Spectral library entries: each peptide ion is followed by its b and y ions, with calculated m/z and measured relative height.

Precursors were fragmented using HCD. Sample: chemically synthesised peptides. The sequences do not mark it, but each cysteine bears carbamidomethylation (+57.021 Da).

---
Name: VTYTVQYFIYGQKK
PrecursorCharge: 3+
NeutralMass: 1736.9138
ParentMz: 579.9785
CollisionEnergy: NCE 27
mass: [147.113, 201.123, 275.208, 312.179, 364.187, 368.721, 442.255, 460.288, 465.234, 523.787, 587.816, 623.351, 637.351, 687.874, 692.361, 736.435, 769.406, 819.930, 855.425, 883.504, 1046.567, 1174.625, 1273.694, 1374.742]
abundance: [3, 35, 4, 2, 1, 1, 2, 10, 2, 2, 11, 19, 22, 40, 1, 12, 100, 49, 1, 14, 16, 11, 4, 2]
label: ["y1", "b2", "y2", "y5++", "b3", "y6++", "y7++", "y4", "b4", "y8++", "y9++", "y5", "y10++", "y11++", "b6", "y6", "y12++", "y13++", "b7", "y7", "y8", "y9", "y10", "y11"]

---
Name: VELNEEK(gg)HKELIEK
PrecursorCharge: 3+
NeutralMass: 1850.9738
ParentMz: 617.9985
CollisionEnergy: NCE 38
mass: [147.113, 229.118, 276.155, 389.239, 502.324, 569.833, 631.366, 634.354, 698.875, 755.897, 759.461, 812.439, 876.960, 896.520, 1138.658, 1267.700]
abundance: [40, 100, 54, 21, 19, 8, 17, 16, 24, 47, 29, 36, 17, 30, 14, 6]
label: ["y1", "b2", "y2", "y3", "y4", "y8++", "y5", "y9++", "y10++", "y11++", "y6", "y12++", "y13++", "y7", "y8", "y9"]

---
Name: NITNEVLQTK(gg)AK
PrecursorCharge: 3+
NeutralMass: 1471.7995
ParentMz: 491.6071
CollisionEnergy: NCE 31
mass: [147.113, 218.150, 228.134, 281.171, 329.182, 401.743, 443.225, 460.288, 561.336, 572.267, 623.344, 671.336, 689.394, 802.478, 901.547, 1030.589]
abundance: [13, 15, 31, 4, 10, 8, 5, 32, 100, 66, 11, 30, 93, 91, 24, 14]
label: ["y1", "y2", "b2", "y4++", "b3", "y6++", "b4", "y3", "y4", "b5", "y10++", "b6", "y5", "y6", "y7", "y8"]

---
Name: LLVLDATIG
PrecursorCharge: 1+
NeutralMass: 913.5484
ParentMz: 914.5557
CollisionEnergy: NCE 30
mass: [189.123, 227.175, 326.244, 439.328, 554.355, 625.392, 726.440, 801.472]
abundance: [8, 100, 97, 21, 24, 10, 15, 6]
label: ["y2", "b2", "b3", "b4", "b5", "b6", "b7", "y8"]

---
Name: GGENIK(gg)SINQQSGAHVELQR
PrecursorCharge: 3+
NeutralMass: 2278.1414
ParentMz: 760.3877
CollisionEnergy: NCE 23
mass: [115.050, 175.119, 244.093, 303.178, 358.136, 391.219, 416.262, 426.738, 455.249, 471.220, 498.765, 545.304, 562.794, 626.823, 642.321, 644.373, 683.845, 685.837, 713.358, 714.347, 740.387, 781.432, 783.903, 800.390, 818.395, 867.930, 904.972, 909.490, 913.474, 932.451, 961.514, 988.993, 996.522, 1018.535, 1053.022, 1124.581, 1155.575]
abundance: [1, 4, 3, 1, 11, 2, 4, 2, 3, 19, 9, 6, 3, 5, 2, 6, 29, 2, 29, 10, 21, 6, 100, 6, 4, 4, 90, 5, 8, 3, 17, 2, 8, 3, 3, 2, 2]
label: ["b2", "y1", "b3", "y2", "b4", "y6++", "y3", "y7++", "y8++", "b5", "y9++", "y4", "y10++", "y11++", "b11++", "y5", "y12++", "b12++", "b6", "b13++", "y13++", "y6", "y14++", "b7", "b15++", "b16++", "y15++", "y8", "b8", "b17++", "y16++", "b18++", "y9", "y17++", "b19++", "y10", "b10"]

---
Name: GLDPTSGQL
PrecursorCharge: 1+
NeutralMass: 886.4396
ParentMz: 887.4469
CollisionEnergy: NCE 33
mass: [171.113, 260.160, 286.140, 317.182, 404.214, 484.240, 505.262, 571.272, 602.314, 628.294, 717.341, 756.352]
abundance: [19, 7, 26, 4, 7, 8, 4, 21, 100, 23, 11, 29]
label: ["b2", "y2", "b3", "y3", "y4", "b5", "y5", "b6", "y6", "b7", "y7", "b8"]

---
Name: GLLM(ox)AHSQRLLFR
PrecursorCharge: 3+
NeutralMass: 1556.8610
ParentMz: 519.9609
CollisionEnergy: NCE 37
mass: [171.113, 175.119, 284.197, 416.761, 435.271, 460.277, 528.807, 548.355, 564.325, 637.843, 694.385]
abundance: [25, 42, 12, 4, 3, 29, 45, 9, 100, 36, 19]
label: ["b2", "y1", "b3", "y6++", "y3", "y7++", "y8++", "y4", "y9++", "y10++", "y11++"]

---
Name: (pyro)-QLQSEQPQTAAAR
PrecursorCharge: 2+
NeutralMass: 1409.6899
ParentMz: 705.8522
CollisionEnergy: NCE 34
mass: [175.119, 225.123, 246.156, 317.193, 353.182, 388.230, 440.214, 489.278, 617.337, 714.389, 842.448, 971.490, 1058.522]
abundance: [13, 11, 7, 8, 43, 8, 8, 8, 3, 100, 30, 11, 14]
label: ["y1", "b2", "y2", "y3", "b3", "y4", "b4", "y5", "y6", "y7", "y8", "y9", "y10"]

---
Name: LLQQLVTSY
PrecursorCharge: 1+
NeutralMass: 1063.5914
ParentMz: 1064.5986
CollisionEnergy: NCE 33
mass: [182.081, 227.175, 269.113, 355.234, 370.161, 483.293, 596.377, 695.445, 710.372, 796.493]
abundance: [2, 25, 6, 66, 6, 100, 73, 19, 3, 5]
label: ["y1", "b2", "y2", "b3", "y3", "b4", "b5", "b6", "y6", "b7"]

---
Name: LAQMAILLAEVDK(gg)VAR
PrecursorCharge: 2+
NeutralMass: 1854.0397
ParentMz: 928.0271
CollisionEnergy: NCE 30
mass: [175.119, 185.128, 246.156, 313.187, 345.224, 444.228, 515.265, 587.362, 628.349, 702.389, 741.433, 801.458, 854.517, 871.485, 925.554, 930.500, 1001.537, 1114.621, 1227.706, 1340.790, 1411.827, 1542.867]
abundance: [7, 6, 6, 33, 6, 15, 38, 10, 38, 14, 34, 20, 11, 3, 5, 48, 100, 83, 80, 33, 20, 8]
label: ["y1", "b2", "y2", "b3", "y3", "b4", "b5", "y4", "b6", "y5", "b7", "y6", "b8", "y15++", "b9", "y7", "y8", "y9", "y10", "y11", "y12", "y13"]

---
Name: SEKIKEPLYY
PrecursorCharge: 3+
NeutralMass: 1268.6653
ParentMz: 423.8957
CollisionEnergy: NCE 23
mass: [182.081, 217.082, 345.145, 358.203, 406.729, 458.261, 463.271, 527.303, 544.803, 586.356, 715.398, 925.535]
abundance: [100, 15, 17, 2, 5, 7, 54, 2, 97, 1, 3, 4]
label: ["y1", "b2", "y2", "b6++", "b7++", "b4", "b8++", "y8++", "b9++", "b5", "b6", "b8"]